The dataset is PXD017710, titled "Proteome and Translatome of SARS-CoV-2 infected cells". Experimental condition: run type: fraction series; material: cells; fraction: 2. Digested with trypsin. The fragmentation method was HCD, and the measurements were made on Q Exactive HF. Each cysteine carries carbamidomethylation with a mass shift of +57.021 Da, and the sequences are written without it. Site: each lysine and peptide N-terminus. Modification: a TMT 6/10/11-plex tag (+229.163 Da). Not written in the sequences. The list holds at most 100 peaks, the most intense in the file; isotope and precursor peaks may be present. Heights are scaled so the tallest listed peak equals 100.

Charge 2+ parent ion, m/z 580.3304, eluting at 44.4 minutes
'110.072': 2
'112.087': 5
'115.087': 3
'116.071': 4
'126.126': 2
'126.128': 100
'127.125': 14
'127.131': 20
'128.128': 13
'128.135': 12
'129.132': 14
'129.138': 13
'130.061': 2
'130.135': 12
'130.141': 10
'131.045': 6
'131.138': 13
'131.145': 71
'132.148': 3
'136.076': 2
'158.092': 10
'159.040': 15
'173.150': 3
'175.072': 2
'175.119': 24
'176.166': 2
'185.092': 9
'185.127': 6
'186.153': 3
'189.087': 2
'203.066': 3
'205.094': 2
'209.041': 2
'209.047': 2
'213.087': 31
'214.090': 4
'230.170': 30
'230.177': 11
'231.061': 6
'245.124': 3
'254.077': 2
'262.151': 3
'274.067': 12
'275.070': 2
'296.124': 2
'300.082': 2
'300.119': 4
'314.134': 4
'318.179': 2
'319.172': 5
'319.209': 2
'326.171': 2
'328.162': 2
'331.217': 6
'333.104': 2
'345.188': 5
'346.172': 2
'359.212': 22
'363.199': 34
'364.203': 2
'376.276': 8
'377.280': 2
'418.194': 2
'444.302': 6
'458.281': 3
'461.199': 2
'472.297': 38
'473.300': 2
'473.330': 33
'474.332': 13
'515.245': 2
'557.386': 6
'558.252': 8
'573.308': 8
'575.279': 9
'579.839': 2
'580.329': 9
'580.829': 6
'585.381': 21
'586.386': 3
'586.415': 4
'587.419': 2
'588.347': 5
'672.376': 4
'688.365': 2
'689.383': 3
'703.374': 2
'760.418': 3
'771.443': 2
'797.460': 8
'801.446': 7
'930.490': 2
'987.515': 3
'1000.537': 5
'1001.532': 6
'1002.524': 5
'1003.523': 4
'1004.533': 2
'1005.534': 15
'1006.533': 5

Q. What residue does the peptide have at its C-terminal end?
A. Arginine, i.e. R.

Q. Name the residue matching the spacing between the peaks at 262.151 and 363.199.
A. A gap of 101.048 fits threonine (T), residue mass 101.048.

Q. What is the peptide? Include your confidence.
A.
- ELIPDTSR (99%)

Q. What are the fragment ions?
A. 112.087 = R-NH3 immonium | 126.126 = tag reporter | 126.128 = tag reporter | 127.125 = tag reporter | 127.131 = tag reporter | 128.128 = tag reporter | 128.135 = tag reporter | 129.132 = tag reporter | 129.138 = tag reporter | 130.135 = tag reporter | 130.141 = tag reporter | 131.138 = tag reporter | 131.145 = tag reporter | 132.148 = tag reporter 13C | 158.092 = y1-NH3 | 175.119 = y1 | 230.170 = tag ion | 245.124 = y2-NH3 | 262.151 = y2 | 296.124 = int PDT-H2O | 314.134 = int PDT | 326.171 = int IPD | 331.217 = a1 | 345.188 = y3-H2O | 346.172 = y3-NH3 | 359.212 = b1 | 363.199 = y3 | 364.203 = y3 13C | 444.302 = a2 | 461.199 = y4-NH3 | 472.297 = b2 | 473.300 = b2 13C | 557.386 = a3 | 558.252 = y5-NH3 | 575.279 = y5 | 580.329 = parent++ | 580.829 = parent++ 13C | 585.381 = b3 | 586.386 = b3 13C | 688.365 = y6 | 797.460 = b5 | 801.446 = y7
Likely interfering peptide: IDDVVNTR [z=2] - 458.281 = b2 | 573.308 = b3 | 588.347 = y5 | 672.376 = b4 | 703.374 = y6 | 771.443 = b5